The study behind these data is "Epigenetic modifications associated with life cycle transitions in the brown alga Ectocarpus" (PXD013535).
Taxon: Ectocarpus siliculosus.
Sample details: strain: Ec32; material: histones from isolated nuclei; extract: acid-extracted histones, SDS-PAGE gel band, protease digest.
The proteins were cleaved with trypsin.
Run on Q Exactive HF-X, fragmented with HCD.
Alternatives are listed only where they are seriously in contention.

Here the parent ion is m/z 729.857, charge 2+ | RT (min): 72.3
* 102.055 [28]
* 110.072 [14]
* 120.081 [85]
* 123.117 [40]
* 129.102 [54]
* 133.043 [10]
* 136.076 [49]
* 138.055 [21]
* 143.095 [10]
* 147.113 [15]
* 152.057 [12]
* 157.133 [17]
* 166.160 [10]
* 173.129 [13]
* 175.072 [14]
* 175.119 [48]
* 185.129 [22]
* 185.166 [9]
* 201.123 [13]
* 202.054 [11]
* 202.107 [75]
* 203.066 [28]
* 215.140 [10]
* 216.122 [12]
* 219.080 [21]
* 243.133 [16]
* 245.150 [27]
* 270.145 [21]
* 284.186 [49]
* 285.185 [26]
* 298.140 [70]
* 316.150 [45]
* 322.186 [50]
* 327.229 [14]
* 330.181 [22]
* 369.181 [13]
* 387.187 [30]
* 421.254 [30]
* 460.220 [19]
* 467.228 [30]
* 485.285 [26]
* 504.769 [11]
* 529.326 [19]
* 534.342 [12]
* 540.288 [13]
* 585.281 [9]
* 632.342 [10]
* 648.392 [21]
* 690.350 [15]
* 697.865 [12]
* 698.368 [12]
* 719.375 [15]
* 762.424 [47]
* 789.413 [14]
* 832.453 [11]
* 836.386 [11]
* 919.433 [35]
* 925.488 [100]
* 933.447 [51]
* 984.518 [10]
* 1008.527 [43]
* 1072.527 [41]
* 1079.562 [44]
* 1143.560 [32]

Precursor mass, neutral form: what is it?
Applying (m/z − 1.00728) × 2 yields 1457.699 Da.

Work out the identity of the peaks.
  175.119 y1 +R
  322.186 y2 +F
  421.254 y3 +V
  534.342 y4 +L
  762.424 y6 +NN
  925.488 y7 +Y
  1072.527 y8 +M(+15.99)
  1143.560 y9 +A
  203.066 b2 +DS
  316.150 b3 +L
  387.187 b4 +A
  1008.527 y8-CH4SO
  1079.562 y9-CH4SO
  298.140 b3-H2O
  369.181 b4-H2O
  175.072 a2
  157.133 internal LA-CO
  173.129 internal SL-CO
  185.129 internal LA
  201.123 internal SL
  219.080 internal AM(+15.99)
  120.081 imm(F)
  136.076 imm(Y)

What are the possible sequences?
DSLAM(+15.99)YNNLVFR - very high

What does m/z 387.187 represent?
m/z 387.187 = b4; the first 4 residues (DSLA), charge 1+.

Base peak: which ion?
At m/z 925.488: y7, corresponding to the last 7 residues (YNNLVFR), charge 1+.

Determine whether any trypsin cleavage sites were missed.
No missed cleavages.